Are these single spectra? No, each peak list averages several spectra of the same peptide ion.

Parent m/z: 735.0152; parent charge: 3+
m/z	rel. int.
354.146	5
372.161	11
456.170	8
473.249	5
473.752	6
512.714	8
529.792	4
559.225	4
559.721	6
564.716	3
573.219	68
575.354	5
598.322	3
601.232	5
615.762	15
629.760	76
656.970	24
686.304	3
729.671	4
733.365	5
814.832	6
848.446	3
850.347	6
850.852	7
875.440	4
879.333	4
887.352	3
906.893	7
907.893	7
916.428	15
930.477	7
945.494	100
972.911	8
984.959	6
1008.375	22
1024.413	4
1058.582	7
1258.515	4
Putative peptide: SFHGGDMFEHIPSADALMLK
Estimated probability: 0.99
Mods: none
Formula: C98H147N25O29S2
Theoretical neutral mass: 2202.0238 Da
Share of listed intensity explained: 79%
Protein match: TRIBOA-glucoside O-methyltransferase BX7 (BX7, B1P123)
Protein positions: 264-283
Species: Zea mays
Residues the ladder does not order: S1-F2, G4-D6, M7-F8, S13-D15, M18-K20
Labelled peaks: 575.35 -> y5 | 848.45 -> y8 +SAD | 945.49 -> y9 +P | 473.25 -> y9(2+) | 1058.58 -> y10 +I | 529.79 -> y10(2+) | 598.32 -> y11(2+) +H | 916.43 -> y17(2+) | 984.96 -> y18(2+) +H | 656.97 -> y18(3+) | 372.16 -> b3 +SFH | 601.23 -> b6 +GGD | 879.33 -> b8 +MF | 1008.38 -> b9 +E | 573.22 -> b10(2+) +H | 1258.52 -> b11 +I | 629.76 -> b11(2+) | 814.83 -> b15(2+) | 850.35 -> b16(2+) +A | 906.89 -> b17(2+) +L | 850.85 -> b16(2+) M+1

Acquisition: The sample analysed here came from Zea mays. The spectra were recorded with CID fragmentation.